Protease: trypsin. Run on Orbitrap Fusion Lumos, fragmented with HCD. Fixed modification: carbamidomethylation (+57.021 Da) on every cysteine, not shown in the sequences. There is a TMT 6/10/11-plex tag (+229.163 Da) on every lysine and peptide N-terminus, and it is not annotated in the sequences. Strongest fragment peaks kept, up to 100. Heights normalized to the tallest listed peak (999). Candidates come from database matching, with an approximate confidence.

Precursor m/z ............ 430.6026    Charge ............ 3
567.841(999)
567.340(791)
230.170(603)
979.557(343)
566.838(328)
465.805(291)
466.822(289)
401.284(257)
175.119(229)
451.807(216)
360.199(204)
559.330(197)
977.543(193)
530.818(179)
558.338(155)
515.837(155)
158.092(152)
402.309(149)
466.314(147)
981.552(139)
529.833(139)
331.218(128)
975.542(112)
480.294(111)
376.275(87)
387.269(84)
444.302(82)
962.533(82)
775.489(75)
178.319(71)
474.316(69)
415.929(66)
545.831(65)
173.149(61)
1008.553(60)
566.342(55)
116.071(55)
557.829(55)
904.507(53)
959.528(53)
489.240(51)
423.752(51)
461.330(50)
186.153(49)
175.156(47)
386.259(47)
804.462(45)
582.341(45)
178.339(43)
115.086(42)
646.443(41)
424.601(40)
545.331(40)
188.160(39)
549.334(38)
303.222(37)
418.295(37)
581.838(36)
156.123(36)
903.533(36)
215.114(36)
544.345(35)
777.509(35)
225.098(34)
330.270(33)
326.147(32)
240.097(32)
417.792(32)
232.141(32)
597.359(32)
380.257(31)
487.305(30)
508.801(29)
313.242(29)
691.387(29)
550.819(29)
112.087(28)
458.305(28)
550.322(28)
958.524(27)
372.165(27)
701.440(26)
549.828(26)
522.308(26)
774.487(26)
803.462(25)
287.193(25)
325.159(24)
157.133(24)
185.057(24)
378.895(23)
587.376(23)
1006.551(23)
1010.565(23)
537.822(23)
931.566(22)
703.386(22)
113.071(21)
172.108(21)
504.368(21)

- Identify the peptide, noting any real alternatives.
  TLKEQGR - 99%

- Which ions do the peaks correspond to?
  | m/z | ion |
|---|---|
| 112.09 | imm. R-NH3 |
| 158.09 | y1-NH3 |
| 175.12 | y1 |
| 215.11 | y2-NH3 |
| 230.17 | cleaved tag |
| 232.14 | y2 |
| 303.22 | a1 |
| 331.22 | b1 |
| 360.20 | y3 |
| 401.28 | b3++ |
| 423.75 | y5++ |
| 424.60 | p-H2O+++ |
| 444.30 | b2 |
| 465.81 | b4++ |
| 480.29 | y6++ |
| 489.24 | y4 |
| 529.83 | b5++ |
| 549.33 | b6-H2O++ |
| 549.83 | b6-NH3++ |

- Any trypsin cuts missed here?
  1, namely after K3.

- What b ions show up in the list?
  b1, b2, b3, b4 and b5.

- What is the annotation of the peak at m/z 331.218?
  Ion: b1. m/z: 331.218. Corresponds to the first residue (T), charge 1+.

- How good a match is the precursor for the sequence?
  The calculated value is m/z 430.6029, and the resulting error is -0.7 ppm.